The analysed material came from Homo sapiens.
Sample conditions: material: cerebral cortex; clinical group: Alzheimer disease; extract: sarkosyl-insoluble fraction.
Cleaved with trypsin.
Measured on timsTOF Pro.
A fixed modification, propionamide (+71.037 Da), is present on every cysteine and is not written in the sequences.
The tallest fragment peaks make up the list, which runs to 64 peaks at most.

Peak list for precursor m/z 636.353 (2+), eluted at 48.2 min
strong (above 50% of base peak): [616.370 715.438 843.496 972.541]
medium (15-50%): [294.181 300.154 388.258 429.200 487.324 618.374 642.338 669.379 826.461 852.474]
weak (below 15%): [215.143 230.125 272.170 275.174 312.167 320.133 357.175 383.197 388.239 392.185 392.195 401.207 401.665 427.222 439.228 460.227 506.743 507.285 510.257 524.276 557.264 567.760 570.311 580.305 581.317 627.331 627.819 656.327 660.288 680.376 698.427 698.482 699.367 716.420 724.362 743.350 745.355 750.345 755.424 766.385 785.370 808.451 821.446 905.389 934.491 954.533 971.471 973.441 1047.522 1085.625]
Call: ADLEQVEVLQK
Confidence in the match: 99%
Mods: none | Theoretical neutral mass: 1270.6769 Da | Backbone bonds with an ion: 8 of 10 | Protein's organism: Homo sapiens | Measured neutral mass: 1270.691 Da | Specificity: one end was not made by the enzyme
Ions assigned:
y2 +QK 275.174
y3 +L 388.258
y4 +V 487.324
y5 +E 616.370
y6 +V 715.438
y7 +Q 843.496
y8 +E 972.541
y9 +L 1085.625
b3 +ADL 300.154
b4 +E 429.200
b5 +Q 557.264
b6 +V 656.327
b7 +E 785.370
y7-NH3 826.461
y8-H2O 954.533
a4 401.207